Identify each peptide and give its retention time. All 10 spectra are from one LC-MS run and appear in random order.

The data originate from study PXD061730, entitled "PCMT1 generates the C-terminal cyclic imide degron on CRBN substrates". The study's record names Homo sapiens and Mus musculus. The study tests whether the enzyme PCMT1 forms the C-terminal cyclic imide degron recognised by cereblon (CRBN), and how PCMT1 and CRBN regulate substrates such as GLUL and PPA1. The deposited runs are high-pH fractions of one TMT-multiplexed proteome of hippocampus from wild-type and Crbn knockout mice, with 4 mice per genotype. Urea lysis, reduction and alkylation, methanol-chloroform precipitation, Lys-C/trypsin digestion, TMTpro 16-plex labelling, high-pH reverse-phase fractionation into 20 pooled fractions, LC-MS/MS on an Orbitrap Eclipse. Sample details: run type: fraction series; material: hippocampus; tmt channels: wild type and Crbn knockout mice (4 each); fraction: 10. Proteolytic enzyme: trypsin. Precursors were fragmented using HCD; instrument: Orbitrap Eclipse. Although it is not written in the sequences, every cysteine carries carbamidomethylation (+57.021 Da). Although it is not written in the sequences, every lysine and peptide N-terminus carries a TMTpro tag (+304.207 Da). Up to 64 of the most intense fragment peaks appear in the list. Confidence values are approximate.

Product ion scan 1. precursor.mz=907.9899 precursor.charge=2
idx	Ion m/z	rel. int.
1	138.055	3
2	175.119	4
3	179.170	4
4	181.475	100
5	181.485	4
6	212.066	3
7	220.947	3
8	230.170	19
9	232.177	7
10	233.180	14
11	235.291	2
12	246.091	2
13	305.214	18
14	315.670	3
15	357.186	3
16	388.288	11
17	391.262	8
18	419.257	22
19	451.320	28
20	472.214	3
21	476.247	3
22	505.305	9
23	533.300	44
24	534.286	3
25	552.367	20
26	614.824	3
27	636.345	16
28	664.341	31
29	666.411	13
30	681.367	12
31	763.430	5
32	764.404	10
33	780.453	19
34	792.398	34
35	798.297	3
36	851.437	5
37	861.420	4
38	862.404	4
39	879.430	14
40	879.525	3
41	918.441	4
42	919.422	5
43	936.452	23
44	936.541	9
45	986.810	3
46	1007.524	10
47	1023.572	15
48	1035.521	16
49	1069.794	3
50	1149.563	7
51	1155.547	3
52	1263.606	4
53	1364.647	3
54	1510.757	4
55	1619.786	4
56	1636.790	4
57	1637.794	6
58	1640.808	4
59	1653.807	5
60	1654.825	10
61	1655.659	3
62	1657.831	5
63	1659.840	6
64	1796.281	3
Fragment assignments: 451.320 y1 | 552.367 y2 | 666.411 y3 | 780.453 y4 | 879.525 y5 | 936.541 y6 | 1023.572 y7 | 419.257 b1 | 533.300 b2 | 664.341 b3 | 792.398 b4 | 879.430 b5 | 936.452 b6 | 1035.521 b7 | 1149.563 b8 | 1263.606 b9 | 1364.647 b10 | 763.430 y4-17 | 861.420 b5-18 | 862.404 b5-17 | 918.441 b6-18 | 919.422 b6-17 | 391.262 a1 | 505.305 a2 | 636.345 a3 | 764.404 a4 | 851.437 a5 | 1007.524 a7 | 246.091 int(NM) | 305.214 intact tag
Peptide candidates: {"NNMQSGVNNTK": "99%"}
tR = 66.6 min

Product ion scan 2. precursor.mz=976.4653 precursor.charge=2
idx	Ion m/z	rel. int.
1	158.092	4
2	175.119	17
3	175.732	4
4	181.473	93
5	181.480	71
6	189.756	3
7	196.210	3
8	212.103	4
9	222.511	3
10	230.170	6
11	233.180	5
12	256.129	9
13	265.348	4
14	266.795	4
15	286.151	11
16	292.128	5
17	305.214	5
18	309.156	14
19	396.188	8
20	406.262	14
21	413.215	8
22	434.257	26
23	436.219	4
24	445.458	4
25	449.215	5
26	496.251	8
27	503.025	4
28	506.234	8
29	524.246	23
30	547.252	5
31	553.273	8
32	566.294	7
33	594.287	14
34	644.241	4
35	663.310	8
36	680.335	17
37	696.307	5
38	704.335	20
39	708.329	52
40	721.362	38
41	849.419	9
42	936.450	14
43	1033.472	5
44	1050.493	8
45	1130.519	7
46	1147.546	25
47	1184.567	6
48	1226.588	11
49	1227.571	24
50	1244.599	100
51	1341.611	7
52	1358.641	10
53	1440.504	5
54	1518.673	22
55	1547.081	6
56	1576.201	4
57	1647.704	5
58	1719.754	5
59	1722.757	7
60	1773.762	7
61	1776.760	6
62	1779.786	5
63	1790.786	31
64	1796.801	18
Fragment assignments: 175.119 y1 | 553.273 y4 | 721.362 y6 | 849.419 y7 | 936.450 y8 | 1050.493 y9 | 1147.546 y10 | 1244.599 y11 | 1358.641 y12 | 1518.673 y13 | 434.257 b1 | 594.287 b2 | 708.329 b3 | 158.092 y1-17 | 286.151 y2-17 | 449.215 y3-17 | 704.335 y6-17 | 1033.472 y9-17 | 1130.519 y10-17 | 1226.588 y11-18 | 1227.571 y11-17 | 1341.611 y12-17 | 406.262 a1 | 566.294 a2 | 680.335 a3 | 212.103 int(NP) | 256.129 int(PAS) | 292.128 int(YQ) | 309.156 int(NPP) | 396.188 int(PPNS) | 524.246 int(PPNSQ) | 547.252 int(PASYQ) | 305.214 intact tag
Peptide candidates: {"ECNPPNSQPASYQR": "99%"}
tR = 57.6 min

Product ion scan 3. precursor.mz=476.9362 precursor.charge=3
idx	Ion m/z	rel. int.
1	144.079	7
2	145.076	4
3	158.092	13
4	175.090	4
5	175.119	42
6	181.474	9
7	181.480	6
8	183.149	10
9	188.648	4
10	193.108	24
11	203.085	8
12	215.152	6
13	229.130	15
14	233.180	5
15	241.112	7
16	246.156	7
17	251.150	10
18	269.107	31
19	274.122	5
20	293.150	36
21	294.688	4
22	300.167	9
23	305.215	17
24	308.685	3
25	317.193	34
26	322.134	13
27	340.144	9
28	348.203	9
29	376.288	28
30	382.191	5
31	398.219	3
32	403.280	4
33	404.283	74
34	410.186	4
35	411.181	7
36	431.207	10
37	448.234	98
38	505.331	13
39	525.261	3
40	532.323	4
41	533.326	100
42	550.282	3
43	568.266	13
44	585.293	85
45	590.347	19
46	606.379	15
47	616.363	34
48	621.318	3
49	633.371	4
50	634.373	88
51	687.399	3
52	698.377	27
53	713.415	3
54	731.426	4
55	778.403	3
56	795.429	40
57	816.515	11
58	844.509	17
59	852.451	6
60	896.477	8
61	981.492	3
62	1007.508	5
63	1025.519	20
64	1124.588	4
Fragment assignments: 175.119 y1 | 246.156 y2 | 317.193 y3 | 448.234 y4 | 585.293 y5 | 293.150 y5^2 | 698.377 y6 | 795.429 y7 | 398.219 y7^2 | 896.477 y8 | 1025.519 y9 | 404.283 b1 | 533.326 b2 | 634.373 b3 | 731.426 b4 | 844.509 b5 | 158.092 y1-17 | 229.130 y2-17 | 300.167 y3-17 | 431.207 y4-17 | 568.266 y5-17 | 778.403 y7-17 | 1007.508 y9-18 | 616.363 b3-18 | 713.415 b4-18 | 376.288 a1 | 505.331 a2 | 606.379 a3 | 816.515 a5 | 175.090 int(MA-28) | 203.085 int(MA) | 241.112 int(HM-28) | 251.150 int(LH) | 269.107 int(HM) | 274.122 int(MAA) | 340.144 int(HMA) | 348.203 int(PLH) | 382.191 int(LHM) | 411.181 int(HMAA) | 550.282 int(PLHMA) | 621.318 int(PLHMAA) | 305.215 intact tag
Peptide candidates: {"VETPLHMAAR": "99%"}
tR = 83.5 min

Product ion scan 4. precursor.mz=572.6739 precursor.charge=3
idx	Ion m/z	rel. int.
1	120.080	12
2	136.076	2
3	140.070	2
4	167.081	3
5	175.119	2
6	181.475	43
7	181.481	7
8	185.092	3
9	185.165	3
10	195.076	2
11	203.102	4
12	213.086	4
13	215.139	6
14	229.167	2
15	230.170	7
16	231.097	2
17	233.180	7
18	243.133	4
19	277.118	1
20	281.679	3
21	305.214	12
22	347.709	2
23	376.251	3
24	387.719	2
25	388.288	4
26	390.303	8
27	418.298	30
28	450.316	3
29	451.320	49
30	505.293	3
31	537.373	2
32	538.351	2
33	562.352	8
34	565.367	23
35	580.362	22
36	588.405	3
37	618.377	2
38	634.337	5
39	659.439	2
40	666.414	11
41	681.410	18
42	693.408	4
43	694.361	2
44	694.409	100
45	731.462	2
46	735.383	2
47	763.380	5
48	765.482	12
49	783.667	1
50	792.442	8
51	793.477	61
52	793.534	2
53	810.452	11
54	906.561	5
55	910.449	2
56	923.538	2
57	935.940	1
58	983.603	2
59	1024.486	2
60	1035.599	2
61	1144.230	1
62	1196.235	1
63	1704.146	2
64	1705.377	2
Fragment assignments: 451.320 y1 | 580.362 y2 | 681.410 y3 | 810.452 y4 | 923.538 y5 | 418.298 b1 | 565.367 b2 | 694.409 b3 | 793.477 b4 | 906.561 b5 | 1035.599 b6 | 562.352 y2-18 | 281.679 y2-18^2 | 792.442 y4-18 | 390.303 a1 | 537.373 a2 | 666.414 a3 | 765.482 a4 | 203.102 int(ET-28) | 213.086 int(ET-18) | 215.139 int(IE-28) | 231.097 int(ET) | 243.133 int(IE) | 277.118 int(FE) | 120.080 Imm-F | 305.214 intact tag
Peptide candidates: {"LFEVIETEK": "99%"}
tR = 141.7 min

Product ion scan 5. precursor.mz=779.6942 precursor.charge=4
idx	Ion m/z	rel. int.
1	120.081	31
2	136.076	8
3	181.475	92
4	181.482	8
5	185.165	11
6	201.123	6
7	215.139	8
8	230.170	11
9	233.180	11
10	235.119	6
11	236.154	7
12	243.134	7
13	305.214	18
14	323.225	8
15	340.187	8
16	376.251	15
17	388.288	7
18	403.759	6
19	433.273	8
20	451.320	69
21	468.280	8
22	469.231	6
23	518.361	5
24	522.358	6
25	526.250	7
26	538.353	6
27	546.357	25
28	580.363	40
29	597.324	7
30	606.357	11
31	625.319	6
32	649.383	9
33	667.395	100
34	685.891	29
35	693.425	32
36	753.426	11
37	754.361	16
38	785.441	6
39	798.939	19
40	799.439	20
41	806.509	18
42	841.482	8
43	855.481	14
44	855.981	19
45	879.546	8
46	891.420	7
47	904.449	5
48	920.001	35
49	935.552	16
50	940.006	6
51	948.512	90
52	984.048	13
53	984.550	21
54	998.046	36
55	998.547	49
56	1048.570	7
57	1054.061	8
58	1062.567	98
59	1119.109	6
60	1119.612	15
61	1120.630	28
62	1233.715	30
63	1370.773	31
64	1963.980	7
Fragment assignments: 451.320 y1 | 580.363 y2 | 667.395 y3 | 879.546 y5 | 376.251 b1 | 433.273 b2 | 546.357 b3 | 693.425 b4 | 806.509 b5 | 935.552 b6 | 1120.630 b8 | 1233.715 b9 | 1370.773 b10 | 685.891 b10^2 | 798.939 b12^2 | 855.481 b13^2 | 920.001 b14^2 | 948.512 b15^2 | 998.046 b16^2 | 1062.567 b17^2 | 1119.109 b18^2 | 649.383 y3-18 | 940.006 b15-17^2 | 1054.061 b17-17^2 | 518.361 a3 | 201.123 int(IS) | 215.139 int(LE-28) | 235.119 int(HP) | 243.134 int(LE) | 340.187 int(PEL) | 469.231 int(PELE) | 526.250 int(PELEG) | 625.319 int(PELEGV) | 120.081 Imm-F | 305.214 intact tag | 799.439 b12^2 iso1 | 855.981 b13^2 iso1 | 998.547 b16^2 iso1 | 1119.612 b18^2 iso1
Peptide candidates: {"AGLFLEGQIHPELEGVEIVISEK": "99%"}
tR = 166.6 min

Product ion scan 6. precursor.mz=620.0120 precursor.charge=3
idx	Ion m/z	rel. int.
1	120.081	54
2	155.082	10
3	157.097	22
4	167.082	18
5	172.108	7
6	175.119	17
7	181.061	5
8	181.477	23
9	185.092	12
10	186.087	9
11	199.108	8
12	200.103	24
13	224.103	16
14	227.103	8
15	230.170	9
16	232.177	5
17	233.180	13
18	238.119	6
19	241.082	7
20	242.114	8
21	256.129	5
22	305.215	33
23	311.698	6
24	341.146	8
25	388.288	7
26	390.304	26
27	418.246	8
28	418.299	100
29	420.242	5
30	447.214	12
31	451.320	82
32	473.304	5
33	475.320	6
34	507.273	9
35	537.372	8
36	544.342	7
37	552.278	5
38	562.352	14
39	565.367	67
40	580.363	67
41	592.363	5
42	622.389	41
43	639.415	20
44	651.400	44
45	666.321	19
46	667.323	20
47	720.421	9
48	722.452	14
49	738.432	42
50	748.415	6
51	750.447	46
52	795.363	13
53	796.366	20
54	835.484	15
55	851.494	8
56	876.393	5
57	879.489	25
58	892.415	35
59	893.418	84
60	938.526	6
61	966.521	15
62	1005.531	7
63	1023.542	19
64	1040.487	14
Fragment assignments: 451.320 y1 | 580.363 y2 | 651.400 y3 | 738.432 y4 | 835.484 y5 | 418.246 y5^2 | 418.299 b1 | 565.367 b2 | 622.389 b3 | 750.447 b4 | 879.489 b5 | 966.521 b6 | 1023.542 b7 | 562.352 y2-18 | 720.421 y4-18 | 1005.531 b7-18 | 390.304 a1 | 537.372 a2 | 722.452 a4 | 851.494 a5 | 938.526 a6 | 155.082 int(GP) | 157.097 int(PS-28) | 167.082 int(PS-18) | 185.092 int(PS) | 186.087 int(GQ) | 224.103 int(SGP-18) | 238.119 int(PSA-18) | 242.114 int(SGP) | 256.129 int(PSA) | 120.081 Imm-F | 305.215 intact tag
Peptide candidates: {"LFGQESGPSAEK": "99%"}
tR = 102.6 min

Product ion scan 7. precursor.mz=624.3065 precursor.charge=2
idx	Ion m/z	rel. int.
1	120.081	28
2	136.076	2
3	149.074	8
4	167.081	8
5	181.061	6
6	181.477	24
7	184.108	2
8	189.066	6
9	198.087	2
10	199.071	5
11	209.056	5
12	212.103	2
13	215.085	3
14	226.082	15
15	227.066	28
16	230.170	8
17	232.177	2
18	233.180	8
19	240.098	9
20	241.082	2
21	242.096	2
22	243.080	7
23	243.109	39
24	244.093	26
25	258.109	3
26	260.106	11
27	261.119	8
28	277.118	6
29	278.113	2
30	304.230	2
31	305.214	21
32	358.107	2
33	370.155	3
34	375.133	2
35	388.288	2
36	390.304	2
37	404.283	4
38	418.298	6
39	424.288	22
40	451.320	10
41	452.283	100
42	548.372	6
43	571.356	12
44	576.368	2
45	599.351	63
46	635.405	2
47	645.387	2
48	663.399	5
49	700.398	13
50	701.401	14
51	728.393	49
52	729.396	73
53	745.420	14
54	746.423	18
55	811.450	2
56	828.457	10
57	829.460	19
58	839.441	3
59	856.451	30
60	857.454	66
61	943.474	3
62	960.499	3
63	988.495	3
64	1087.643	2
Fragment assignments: 261.119 y2 | 452.283 b1 | 599.351 b2 | 728.393 b3 | 856.451 b4 | 243.109 y2-18 | 244.093 y2-17 | 375.133 y3-17 | 424.288 a1 | 571.356 a2 | 700.398 a3 | 828.457 a4 | 240.098 int(EQ-18) | 258.109 int(EQ) | 260.106 int(QM) | 277.118 int(FE) | 120.081 Imm-F | 305.214 intact tag
Peptide candidates: {"FFEQMQN": "95%"}
tR = 107.4 min

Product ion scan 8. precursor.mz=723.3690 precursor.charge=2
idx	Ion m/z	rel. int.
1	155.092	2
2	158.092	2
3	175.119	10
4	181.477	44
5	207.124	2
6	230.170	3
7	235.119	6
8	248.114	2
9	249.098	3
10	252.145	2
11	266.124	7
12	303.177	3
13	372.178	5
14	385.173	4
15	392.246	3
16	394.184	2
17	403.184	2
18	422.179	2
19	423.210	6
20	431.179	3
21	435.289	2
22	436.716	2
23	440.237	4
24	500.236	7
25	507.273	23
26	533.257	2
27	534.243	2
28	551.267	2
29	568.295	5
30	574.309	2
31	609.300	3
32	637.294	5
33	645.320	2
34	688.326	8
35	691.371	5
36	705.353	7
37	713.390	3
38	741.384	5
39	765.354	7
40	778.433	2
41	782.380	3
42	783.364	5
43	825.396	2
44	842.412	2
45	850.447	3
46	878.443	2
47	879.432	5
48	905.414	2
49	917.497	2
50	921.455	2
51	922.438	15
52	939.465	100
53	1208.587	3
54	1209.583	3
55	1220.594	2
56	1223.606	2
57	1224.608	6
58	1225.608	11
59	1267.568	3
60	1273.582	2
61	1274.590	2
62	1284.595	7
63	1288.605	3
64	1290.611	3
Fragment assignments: 175.119 y1 | 303.177 y2 | 440.237 y3 | 568.295 y4 | 705.353 y5 | 842.412 y6 | 939.465 y7 | 392.246 b1 | 507.273 b2 | 741.384 b4 | 878.443 b5 | 158.092 y1-17 | 423.210 y3-17 | 551.267 y4-17 | 688.326 y5-17 | 922.438 y7-17 | 713.390 a4 | 850.447 a5 | 207.124 int(PH-28) | 235.119 int(PH) | 266.124 int(HQ) | 372.178 int(PHH) | 394.184 int(QHQ) | 403.184 int(HHQ) | 500.236 int(PHHQ) | 637.294 int(PHHQH) | 765.354 int(PHHQHQ)
Peptide candidates: {"SDPHHQHQR": "99%"}
tR = 33.0 min

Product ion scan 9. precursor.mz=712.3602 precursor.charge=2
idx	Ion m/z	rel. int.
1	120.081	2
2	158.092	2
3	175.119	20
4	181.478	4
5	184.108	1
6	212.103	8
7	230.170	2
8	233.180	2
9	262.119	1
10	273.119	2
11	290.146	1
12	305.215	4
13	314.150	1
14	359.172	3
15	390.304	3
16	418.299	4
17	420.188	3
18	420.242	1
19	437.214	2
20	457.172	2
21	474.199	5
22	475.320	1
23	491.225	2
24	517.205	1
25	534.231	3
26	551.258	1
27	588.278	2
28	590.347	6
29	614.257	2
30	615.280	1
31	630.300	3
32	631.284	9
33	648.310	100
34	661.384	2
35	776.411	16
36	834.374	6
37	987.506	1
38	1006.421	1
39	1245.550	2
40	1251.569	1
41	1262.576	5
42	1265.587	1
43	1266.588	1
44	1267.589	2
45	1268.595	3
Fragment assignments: 175.119 y1 | 290.146 y2 | 437.214 y3 | 551.258 y4 | 648.310 y5 | 834.374 y7 | 1006.421 y9 | 418.299 b1 | 475.320 b2 | 590.347 b3 | 661.384 b4 | 776.411 b5 | 987.506 b7 | 158.092 y1-17 | 273.119 y2-17 | 420.188 y3-17 | 534.231 y4-17 | 630.300 y5-18 | 631.284 y5-17 | 390.304 a1 | 184.108 int(PN-28) | 212.103 int(PN) | 262.119 int(NF) | 359.172 int(PNF) | 474.199 int(DPNF) | 120.081 Imm-F | 305.215 intact tag
Peptide candidates: {"LGDADPNFDR": "99%"}
tR = 83.5 min

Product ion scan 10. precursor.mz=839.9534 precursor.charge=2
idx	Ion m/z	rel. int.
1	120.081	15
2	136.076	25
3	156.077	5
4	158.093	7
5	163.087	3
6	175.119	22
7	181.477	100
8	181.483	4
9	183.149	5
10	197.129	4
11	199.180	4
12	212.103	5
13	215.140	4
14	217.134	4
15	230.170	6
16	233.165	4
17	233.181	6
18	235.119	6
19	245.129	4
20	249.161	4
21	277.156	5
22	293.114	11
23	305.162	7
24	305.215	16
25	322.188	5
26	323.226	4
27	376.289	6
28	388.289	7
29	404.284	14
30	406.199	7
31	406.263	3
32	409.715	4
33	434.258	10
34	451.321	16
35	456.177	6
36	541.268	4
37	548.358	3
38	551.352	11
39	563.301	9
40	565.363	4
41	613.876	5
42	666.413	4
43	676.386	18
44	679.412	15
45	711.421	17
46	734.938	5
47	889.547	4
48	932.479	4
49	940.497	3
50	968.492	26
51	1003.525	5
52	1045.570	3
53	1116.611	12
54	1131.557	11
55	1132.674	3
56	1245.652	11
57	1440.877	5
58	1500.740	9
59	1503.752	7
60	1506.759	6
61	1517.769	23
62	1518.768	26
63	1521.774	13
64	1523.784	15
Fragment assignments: 175.119 y1 | 322.188 y2 | 548.358 y4 | 711.421 y5 | 1003.525 y7 | 1116.611 y8 | 1245.652 y9 | 434.258 b1 | 563.301 b2 | 676.386 b3 | 968.492 b5 | 1131.557 b6 | 158.093 y1-17 | 305.162 y2-17 | 406.263 a1 | 940.497 a5 | 406.199 int(EIY) | 456.177 int(YEY) | 120.081 Imm-F | 136.076 Imm-Y | 305.215 intact tag
Peptide candidates: {"EEIYEYIIFR": "99%"}
tR = 146.8 min